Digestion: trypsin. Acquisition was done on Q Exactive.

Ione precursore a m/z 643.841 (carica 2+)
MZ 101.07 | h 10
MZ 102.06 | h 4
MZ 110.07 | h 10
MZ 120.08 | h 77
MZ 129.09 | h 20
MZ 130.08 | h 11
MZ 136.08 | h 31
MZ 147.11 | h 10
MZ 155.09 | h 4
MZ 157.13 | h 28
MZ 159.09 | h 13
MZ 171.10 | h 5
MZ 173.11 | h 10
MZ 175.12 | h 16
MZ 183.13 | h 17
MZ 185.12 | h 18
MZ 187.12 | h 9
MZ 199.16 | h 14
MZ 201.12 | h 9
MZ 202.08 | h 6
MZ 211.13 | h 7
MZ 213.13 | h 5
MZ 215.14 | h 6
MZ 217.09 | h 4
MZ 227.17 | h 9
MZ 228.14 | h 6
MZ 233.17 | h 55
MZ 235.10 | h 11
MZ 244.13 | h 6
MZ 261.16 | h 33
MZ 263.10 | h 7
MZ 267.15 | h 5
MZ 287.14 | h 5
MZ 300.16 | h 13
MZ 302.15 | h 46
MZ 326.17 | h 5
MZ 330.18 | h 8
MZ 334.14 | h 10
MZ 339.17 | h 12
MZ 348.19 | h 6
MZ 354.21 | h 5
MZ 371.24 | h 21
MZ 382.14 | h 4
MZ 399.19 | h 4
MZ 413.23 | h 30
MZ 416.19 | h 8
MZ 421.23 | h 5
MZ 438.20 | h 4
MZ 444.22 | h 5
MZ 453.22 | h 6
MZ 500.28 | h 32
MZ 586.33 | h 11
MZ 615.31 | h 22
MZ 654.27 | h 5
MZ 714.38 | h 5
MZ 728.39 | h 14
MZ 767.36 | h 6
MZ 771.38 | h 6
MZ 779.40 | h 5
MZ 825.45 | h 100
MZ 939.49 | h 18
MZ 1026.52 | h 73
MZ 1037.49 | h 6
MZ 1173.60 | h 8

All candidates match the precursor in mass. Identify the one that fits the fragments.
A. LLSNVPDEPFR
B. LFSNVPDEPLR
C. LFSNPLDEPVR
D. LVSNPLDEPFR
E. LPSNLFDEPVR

Answer: C

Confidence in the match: 0.99
Peaks accounted for: 175.12 = y1, 371.24 = y3, 500.28 = y4, 615.31 = y5, 728.39 = y6, 825.45 = y7, 413.23 = y7++, 939.49 = y8, 1026.52 = y9, 1173.60 = y10, 261.16 = b2, 348.19 = b3, 354.21 = y3-NH3, 330.18 = b3-H2O, 444.22 = b4-H2O, 233.17 = a2, 326.17 = int PLD, 102.06 = imm. E, 120.08 = imm. F